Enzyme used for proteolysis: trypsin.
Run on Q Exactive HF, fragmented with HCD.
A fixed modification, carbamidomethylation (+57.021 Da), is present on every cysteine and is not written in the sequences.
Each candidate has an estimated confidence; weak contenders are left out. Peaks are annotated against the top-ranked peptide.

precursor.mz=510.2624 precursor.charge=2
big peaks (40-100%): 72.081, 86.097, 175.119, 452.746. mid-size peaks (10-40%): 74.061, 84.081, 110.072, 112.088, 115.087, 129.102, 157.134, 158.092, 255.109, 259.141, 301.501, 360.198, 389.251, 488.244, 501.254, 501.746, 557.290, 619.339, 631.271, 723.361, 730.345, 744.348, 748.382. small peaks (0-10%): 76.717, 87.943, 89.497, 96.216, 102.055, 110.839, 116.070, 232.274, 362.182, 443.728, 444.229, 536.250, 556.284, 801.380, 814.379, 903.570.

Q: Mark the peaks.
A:
m/z 74.061: immonium T
m/z 86.097: immonium L/I
m/z 102.055: immonium E
m/z 112.088: immonium R-NH3
m/z 158.092: y1-NH3
m/z 175.119: y1
m/z 255.109: b2-NH3
m/z 259.141: y2-NH3
m/z 389.251: y3
m/z 444.229: y7-NH3^2
m/z 452.746: y7^2
m/z 501.254: precursor-H2O^2
m/z 501.746: precursor-NH3^2
m/z 619.339: y5
m/z 631.271: b5
m/z 744.348: b6
m/z 748.382: y6

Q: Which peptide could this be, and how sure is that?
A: DRETELTR
Posterior probability: 99%

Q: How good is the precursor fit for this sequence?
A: theoretical_mz=510.2594; error=+5.8 ppm.

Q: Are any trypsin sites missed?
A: Missed cleavage count: 1; located after R2.

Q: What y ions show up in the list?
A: y1, y3, y5, y6 and y7.